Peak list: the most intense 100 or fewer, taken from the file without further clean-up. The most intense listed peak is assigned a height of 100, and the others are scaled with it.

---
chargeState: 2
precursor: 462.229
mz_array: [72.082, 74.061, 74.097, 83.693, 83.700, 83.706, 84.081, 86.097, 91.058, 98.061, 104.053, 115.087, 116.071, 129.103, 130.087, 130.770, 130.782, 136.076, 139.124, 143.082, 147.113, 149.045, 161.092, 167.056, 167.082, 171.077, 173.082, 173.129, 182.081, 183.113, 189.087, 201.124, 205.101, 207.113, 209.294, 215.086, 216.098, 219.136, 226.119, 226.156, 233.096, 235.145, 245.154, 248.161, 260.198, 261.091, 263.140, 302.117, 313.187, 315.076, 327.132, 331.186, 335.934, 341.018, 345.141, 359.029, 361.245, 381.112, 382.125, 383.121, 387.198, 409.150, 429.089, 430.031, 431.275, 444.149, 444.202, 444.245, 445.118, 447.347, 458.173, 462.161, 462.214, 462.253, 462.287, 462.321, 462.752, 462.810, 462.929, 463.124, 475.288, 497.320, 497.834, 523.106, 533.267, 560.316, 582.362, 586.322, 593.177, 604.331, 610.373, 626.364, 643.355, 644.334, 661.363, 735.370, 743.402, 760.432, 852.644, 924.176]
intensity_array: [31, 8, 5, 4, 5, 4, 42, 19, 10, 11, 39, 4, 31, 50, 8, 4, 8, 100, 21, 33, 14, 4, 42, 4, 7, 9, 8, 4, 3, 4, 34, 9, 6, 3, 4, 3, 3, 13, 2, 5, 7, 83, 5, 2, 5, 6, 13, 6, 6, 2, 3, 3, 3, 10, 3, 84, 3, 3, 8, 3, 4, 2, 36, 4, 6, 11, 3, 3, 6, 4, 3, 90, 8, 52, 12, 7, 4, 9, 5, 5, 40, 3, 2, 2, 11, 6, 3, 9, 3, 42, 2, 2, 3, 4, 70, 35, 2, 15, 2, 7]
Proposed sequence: STMEGGTLK [99%]
Calculated mass: 922.4430 Da
Share of listed intensity explained: 30%
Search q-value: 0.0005
Organism: Homo sapiens
Peaks accounted for:
m/z 74.06: T immonium
m/z 84.08: K-17 immonium
m/z 86.10: L/I immonium
m/z 104.05: M immonium
m/z 129.10: y1-18
m/z 130.09: y1-17
m/z 147.11: y1
m/z 161.09: a2
m/z 171.08: b2-18
m/z 189.09: b2
m/z 201.12: y4-17(2+)
m/z 216.10: internal-GGT
m/z 260.20: y2
m/z 302.12: b3-18
m/z 345.14: internal-EGGT
m/z 361.25: y3
m/z 475.29: y5
m/z 586.32: y6-18
m/z 604.33: y6
m/z 735.37: y7

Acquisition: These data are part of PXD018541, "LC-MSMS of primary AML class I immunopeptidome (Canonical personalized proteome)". Sample source (organism): Homo sapiens. Experimental condition: material: leukemic blasts; clinical group: acute myeloid leukemia; extract: MHC class I peptides. Enzyme field: none; sample not digested. The experiment used Q Exactive HF as its mass spectrometer.